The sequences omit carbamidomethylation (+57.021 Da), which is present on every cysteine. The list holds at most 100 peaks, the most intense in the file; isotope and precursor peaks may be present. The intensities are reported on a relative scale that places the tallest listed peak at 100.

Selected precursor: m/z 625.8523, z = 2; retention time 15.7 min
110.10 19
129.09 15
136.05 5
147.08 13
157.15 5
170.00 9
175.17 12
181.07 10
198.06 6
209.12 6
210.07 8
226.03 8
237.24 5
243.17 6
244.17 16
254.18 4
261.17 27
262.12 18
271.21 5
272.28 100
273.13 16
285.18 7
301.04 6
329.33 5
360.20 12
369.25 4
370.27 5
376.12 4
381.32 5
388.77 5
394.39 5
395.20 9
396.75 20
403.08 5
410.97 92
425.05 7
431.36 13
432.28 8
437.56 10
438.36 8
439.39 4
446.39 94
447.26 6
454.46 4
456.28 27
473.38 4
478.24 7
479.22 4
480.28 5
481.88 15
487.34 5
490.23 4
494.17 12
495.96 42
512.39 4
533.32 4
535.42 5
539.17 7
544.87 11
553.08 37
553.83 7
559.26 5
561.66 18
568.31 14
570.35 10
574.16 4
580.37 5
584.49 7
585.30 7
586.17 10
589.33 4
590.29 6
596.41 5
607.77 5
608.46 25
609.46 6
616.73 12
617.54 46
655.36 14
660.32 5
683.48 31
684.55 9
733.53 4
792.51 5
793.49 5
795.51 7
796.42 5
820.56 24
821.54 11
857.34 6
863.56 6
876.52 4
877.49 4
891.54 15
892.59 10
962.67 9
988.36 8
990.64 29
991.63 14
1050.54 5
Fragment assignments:
- 147.08: y1+
- 261.17: y2+
- 360.20: y3+
- 431.36: y4+
- 568.31: y5+
- 795.51: y7+
- 512.39: y9++
- 456.28: b4+
- 570.35: b5+
- 683.48: b6+
- 820.56: b7+
- 410.97: b7++
- 891.54: b8+
- 446.39: b8++
- 990.64: b9+
- 495.96: b9++
- 553.08: b10++
- 243.17: y2-H2O+
- 244.17: y2-NH3+
- 792.51: a7+
- 863.56: a8+
- 962.67: a9+
- 129.09: a1+ or y1-H2O+
- 616.73: precursor-H2O++
- 110.10: H immonium
- 684.55: b6+ iso1
- 821.54: b7+ iso1
- 892.59: b8+ iso1
- 991.63: b9+ iso1
Candidates:
#1 RALDNLHAVNK | 0.99
Molecular formula: C53H91N19O16; Theoretical neutral mass: 1249.6891 Da; Error: +0.7 ppm; Share of listed intensity explained: 49%; Cleavages seen: 8 of 10; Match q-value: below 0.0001; Measured neutral mass: 1249.690 Da; Order not shown by the fragments: R1-A2, L3-D4

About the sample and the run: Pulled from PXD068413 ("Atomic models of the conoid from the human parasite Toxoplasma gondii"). Sample organism: Toxoplasma gondii. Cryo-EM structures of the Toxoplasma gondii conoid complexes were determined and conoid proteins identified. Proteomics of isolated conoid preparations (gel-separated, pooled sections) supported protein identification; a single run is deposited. Peptides were produced with trypsin as the protease. The experiment used Orbitrap Eclipse as its mass spectrometer. Fragment tolerance: 0.5 m/z.